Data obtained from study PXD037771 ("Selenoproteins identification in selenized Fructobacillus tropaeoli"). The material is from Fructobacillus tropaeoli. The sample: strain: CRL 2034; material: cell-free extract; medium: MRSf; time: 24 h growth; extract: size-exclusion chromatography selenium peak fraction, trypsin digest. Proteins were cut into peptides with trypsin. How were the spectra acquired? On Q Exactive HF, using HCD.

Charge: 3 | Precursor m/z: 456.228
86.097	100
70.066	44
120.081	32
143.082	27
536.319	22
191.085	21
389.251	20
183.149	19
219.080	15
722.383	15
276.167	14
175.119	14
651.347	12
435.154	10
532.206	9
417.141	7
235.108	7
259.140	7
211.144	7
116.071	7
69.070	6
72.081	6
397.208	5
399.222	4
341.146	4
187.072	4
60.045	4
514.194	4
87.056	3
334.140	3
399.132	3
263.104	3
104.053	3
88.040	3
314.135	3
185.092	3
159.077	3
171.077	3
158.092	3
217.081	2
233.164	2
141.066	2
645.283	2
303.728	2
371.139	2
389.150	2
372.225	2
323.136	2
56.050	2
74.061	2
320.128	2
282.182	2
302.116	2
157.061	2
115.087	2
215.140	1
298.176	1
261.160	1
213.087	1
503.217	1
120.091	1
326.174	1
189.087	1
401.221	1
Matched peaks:
175.119 → y1 +R
276.167 → y2 +T
389.251 → y3 +L
536.319 → y4 +F
651.347 → y5 +D
326.174 → y5 2+
722.383 → y6 +A
219.080 → b2 +SM
320.128 → b3 +T
435.154 → b4 +D
532.206 → b5 +P
158.092 → y1-NH3
259.140 → y2-NH3
372.225 → y3-NH3
302.116 → b3-H2O
417.141 → b4-H2O
514.194 → b5-H2O
60.045 → a1
191.085 → a2
159.077 → AD-CO internal
183.149 → PI-CO internal
185.092 → DP-CO internal
187.072 → AD internal
189.087 → TD-CO internal
211.144 → PI internal
213.087 → DP internal
215.140 → LT internal
217.081 → TD internal
233.164 → FL-CO internal
235.108 → DF-CO internal
261.160 → FL internal
263.104 → DF internal
282.182 → PIA internal
314.135 → TDP internal
334.140 → ADF internal
397.208 → DPIA internal
70.066 → immonium P
74.061 → immonium T
86.097 → immonium L/I
88.040 → immonium D
104.053 → immonium M
120.081 → immonium F
Suggested sequence: SMTDPIADFLTR, 99%
Modifications: none | Elemental formula: C59H95N15O20S | Theoretical neutral mass: 1365.6599 Da | Neutral mass: 1365.662 Da | Order not fixed by the main ion series: S1-M2